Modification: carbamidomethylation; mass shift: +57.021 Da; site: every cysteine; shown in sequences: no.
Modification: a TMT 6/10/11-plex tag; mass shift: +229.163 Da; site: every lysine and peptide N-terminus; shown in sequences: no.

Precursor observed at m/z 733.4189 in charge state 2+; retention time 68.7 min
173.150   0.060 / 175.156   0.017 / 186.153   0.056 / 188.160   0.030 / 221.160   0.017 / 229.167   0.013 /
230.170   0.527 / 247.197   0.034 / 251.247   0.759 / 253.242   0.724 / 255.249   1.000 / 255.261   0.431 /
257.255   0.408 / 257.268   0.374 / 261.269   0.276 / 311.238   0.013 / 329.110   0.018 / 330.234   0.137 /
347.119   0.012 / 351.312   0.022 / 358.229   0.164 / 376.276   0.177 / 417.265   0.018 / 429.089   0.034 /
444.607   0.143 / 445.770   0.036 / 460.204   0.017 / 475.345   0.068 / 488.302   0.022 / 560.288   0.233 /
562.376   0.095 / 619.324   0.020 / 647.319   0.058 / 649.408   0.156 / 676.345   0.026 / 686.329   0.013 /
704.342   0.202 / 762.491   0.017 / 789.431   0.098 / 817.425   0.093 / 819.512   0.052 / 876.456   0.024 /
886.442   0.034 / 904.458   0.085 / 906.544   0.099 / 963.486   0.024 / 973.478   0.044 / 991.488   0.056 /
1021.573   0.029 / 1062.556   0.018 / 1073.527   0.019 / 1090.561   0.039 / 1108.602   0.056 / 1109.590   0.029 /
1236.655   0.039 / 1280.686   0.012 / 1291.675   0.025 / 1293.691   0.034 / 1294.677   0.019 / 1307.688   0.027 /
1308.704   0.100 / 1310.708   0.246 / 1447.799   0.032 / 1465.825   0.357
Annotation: 376.28 y1, 475.35 y2, 562.38 y3, 649.41 y4, 762.49 y5, 819.51 y6, 906.54 y7, 1021.57 y8, 1108.60 y9, 358.23 b1, 560.29 b3, 647.32 b4, 704.34 b5, 817.43 b6, 904.46 b7, 991.49 b8, 1090.56 b9, 686.33 b5-H2O, 886.44 b7-H2O, 973.48 b8-H2O, 1073.53 b9-NH3, 330.23 a1, 417.27 a2, 619.32 a4, 676.35 a5, 789.43 a6, 876.46 a7, 1062.56 a9, 1465.83 p, 347.12 SDSG internal, 230.17 cleaved tag
ID: QSDSGISSVK
Probability: 0.99
Formula: C56[13C]8H110N14[15N]2O22
Error: +2.9 ppm
Explained intensity: 37%
Bonds covered: 9 of 9
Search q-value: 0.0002
Observed mass: 1464.823 Da

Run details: The sample under study is from Cyprinodon variegatus. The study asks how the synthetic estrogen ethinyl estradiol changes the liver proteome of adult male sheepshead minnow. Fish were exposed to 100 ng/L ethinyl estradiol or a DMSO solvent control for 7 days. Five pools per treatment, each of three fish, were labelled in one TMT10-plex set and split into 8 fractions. Proteolysis: trypsin. Analysis was carried out on LTQ Orbitrap Elite.